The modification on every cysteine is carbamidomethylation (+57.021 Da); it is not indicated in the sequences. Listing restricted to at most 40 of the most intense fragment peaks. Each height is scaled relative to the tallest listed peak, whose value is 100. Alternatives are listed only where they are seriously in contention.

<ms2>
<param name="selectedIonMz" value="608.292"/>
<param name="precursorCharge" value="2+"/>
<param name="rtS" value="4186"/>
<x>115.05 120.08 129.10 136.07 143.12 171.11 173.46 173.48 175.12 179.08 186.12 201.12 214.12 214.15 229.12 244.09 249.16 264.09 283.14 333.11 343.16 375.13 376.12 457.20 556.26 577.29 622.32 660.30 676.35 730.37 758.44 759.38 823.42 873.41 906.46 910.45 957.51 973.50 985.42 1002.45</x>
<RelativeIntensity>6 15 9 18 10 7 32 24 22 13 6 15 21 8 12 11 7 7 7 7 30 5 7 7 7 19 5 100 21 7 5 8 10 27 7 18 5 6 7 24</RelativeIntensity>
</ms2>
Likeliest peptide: [Carbamyl]-AVENVPSWDR
Estimated confidence: strong
Alternatives: none
Formula: C52H78N16O18 | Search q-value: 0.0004 | Precursor neutral mass: 1214.569 Da
Peaks accounted for: 175.12 -> y1; 660.30 -> y5; 759.38 -> y6; 873.41 -> y7; 1002.45 -> y8; 115.05 -> b1; 214.12 -> b2; 343.16 -> b3; 457.20 -> b4; 556.26 -> b5; 985.42 -> y8-NH3; 186.12 -> a2; 201.12 -> internal VE-CO; 229.12 -> internal VE; 244.09 -> internal EN

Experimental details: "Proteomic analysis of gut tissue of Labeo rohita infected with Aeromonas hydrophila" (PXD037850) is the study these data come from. Sampled organism(s): Labeo rohita. Sample conditions: material: intestine tissue; treatment: vehicle (PBS injection); time: 48 hours post infection. Enzyme: trypsin. Spectra were recorded on Orbitrap Fusion using HCD fragmentation.